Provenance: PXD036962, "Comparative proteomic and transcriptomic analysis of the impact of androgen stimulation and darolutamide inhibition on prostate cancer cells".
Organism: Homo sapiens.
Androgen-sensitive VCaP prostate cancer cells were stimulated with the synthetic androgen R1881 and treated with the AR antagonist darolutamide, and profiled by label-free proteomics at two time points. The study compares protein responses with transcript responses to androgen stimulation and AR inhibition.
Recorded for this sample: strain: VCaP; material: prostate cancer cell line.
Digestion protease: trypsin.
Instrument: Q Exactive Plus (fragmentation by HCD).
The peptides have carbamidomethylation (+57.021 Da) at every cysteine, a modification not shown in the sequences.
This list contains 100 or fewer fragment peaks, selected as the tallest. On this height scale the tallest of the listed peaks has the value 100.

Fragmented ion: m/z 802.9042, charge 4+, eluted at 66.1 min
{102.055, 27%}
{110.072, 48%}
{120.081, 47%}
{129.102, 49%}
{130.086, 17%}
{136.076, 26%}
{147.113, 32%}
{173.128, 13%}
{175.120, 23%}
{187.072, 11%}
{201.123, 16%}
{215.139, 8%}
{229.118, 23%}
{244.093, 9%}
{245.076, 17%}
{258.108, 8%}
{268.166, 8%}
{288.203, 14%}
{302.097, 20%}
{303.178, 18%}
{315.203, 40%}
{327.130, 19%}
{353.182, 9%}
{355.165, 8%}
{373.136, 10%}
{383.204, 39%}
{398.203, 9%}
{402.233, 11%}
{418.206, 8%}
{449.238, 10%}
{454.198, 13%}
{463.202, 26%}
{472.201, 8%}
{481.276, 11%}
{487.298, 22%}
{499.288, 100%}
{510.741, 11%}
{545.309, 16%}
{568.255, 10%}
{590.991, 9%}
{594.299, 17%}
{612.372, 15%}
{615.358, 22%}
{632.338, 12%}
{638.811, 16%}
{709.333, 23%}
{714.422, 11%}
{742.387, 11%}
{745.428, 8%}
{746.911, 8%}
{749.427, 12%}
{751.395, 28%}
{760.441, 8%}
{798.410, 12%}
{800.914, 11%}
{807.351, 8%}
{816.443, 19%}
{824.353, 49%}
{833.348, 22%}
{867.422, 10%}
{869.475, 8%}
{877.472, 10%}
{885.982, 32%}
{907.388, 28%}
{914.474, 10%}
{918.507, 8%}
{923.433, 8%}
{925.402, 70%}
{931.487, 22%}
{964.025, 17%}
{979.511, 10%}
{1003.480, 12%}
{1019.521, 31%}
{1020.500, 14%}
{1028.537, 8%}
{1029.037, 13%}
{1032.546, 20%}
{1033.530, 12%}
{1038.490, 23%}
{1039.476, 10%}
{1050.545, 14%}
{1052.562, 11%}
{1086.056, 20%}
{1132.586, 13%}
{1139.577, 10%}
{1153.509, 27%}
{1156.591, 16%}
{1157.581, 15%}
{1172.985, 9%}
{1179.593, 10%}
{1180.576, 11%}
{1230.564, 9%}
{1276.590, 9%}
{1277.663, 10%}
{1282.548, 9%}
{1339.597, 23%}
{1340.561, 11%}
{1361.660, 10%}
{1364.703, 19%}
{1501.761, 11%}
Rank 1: [Formyl]-RPTPNDDTLDEGVGLVHSNIATEHIPSPAK
Chance of being right: 0.85
Could also be: n/a
PTMs: formylation on the N-terminus; Molecular formula: C137H218N40O49; Calculated mass: 3207.5796 Da; Error: +2.5 ppm; Bonds covered: 22 of 29; Protein match: Hydroxymethylglutaryl-CoA synthase, cytoplasmic (HMGCS1, Q01581); Residues: 469-498; Protein's organism: Homo sapiens; Observed mass: 3207.588 Da; Order not fixed by the main ion series: R1-T3, P4-N5, G14-L15, N19-I20, T22-E23, P28-A29
Matched peaks: y5 at 499.288 | b8 at 925.402 | y1-H2O at 129.102 | b7 at 824.353 | Imm-H at 110.072 | y3 at 315.203 | b3 at 383.204 | y17(2+) at 885.982 | y1 at 147.113 | y20-H2O(2+) at 1019.521 | b8-H2O at 907.388 | y14(2+) at 751.395 | Imm-E at 102.055 | b10 at 1153.509 | b8(2+) at 463.202 | b12 at 1339.597 | internal LD at 229.118 | b6 at 709.333 | b9 at 1038.490 | internal DEG at 302.097 | y10-H2O at 1032.546 | y21(2+) at 1086.056 | y13 at 1364.703 | internal PND at 327.130 | y1-NH3 at 130.086 | y19(2+) at 964.025 | internal DE at 245.076 | b5 at 594.299 | y2-NH3 at 201.123 | y6 at 612.372 | y10 at 1050.545 | y20(2+) isotope at 1029.037 | b8-H2O(2+) at 454.198 | precursor-H2O(4+) at 798.410 | y10-NH3 at 1033.530 | y7 at 749.427 | internal EG at 187.072 | y4 at 402.233 | y15(2+) at 800.914 | y5-H2O at 481.276 | y14-H2O(2+) at 742.387 | y14 at 1501.761 | b9-H2O(2+) at 510.741 | y9 at 979.511 | y12 at 1277.663 | y17-NH3(2+) at 877.472 | b10-H2O(2+) at 568.255 | b11 at 1282.548 | internal PSPA at 353.182 | y17(3+) at 590.991 | b23(2+) at 1230.564 | b6(2+) at 355.165 | internal TL at 215.139 | y20(2+) at 1028.537